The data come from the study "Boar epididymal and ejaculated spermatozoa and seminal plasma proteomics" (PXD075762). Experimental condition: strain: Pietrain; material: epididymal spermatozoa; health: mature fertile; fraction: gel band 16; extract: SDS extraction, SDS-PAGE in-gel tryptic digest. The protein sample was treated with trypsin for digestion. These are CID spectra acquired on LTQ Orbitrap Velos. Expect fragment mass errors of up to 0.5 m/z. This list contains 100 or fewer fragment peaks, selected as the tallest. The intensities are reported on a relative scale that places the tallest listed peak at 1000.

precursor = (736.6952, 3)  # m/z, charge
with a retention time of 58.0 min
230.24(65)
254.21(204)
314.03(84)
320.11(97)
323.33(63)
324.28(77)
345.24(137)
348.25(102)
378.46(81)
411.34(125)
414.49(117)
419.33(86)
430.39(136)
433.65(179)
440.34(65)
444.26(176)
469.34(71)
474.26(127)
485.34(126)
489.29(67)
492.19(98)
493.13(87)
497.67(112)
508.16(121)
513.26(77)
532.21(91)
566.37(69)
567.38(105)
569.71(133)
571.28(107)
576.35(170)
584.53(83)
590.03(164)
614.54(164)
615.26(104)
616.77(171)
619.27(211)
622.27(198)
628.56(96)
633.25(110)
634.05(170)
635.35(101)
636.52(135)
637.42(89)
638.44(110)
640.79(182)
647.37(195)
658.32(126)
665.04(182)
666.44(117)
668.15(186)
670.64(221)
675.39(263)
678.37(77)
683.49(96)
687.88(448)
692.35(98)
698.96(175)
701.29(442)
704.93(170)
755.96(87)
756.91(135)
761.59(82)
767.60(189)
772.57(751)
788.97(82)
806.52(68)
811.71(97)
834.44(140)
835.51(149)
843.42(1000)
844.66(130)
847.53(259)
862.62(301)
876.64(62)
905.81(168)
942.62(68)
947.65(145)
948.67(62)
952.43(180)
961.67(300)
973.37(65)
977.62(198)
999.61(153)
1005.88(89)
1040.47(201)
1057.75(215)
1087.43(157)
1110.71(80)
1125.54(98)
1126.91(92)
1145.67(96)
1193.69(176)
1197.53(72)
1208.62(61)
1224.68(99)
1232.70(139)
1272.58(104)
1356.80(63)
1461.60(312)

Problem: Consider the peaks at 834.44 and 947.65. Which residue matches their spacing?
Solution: A difference of 113.21 is observed; it matches leucine or isoleucine (L/I), residue mass 113.08.

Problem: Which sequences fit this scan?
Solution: {"AGYTDKVVIGM[+15.9949]DVAASEFYR": "almost certain"}

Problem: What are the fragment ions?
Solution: y3 +FYR (485.34), y4 +E (614.54), y5 +S (701.29), y6 +A (772.57), y7 +A (843.42), y8 +V (942.62), y9 +D (1057.75), y12^2 +IGM[+15.9949] (687.88), b5 (508.16), b6 +K (636.52), b8 +VV (834.44), b9 +I (947.65), b11^2 +GM[+15.9949] (576.35), b12^2 +D (634.05), b17^2 (862.62), y12-H2O (1356.80), a8 (806.52), b13^2 or y5-H2O (683.49), y18^2 or y9-NH3 (1040.47), b9 iso1 (948.67)

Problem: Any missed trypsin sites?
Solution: 1 missed, following K6.

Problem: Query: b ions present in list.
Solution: b5, b6, b8, b9, b11, b12 and b17.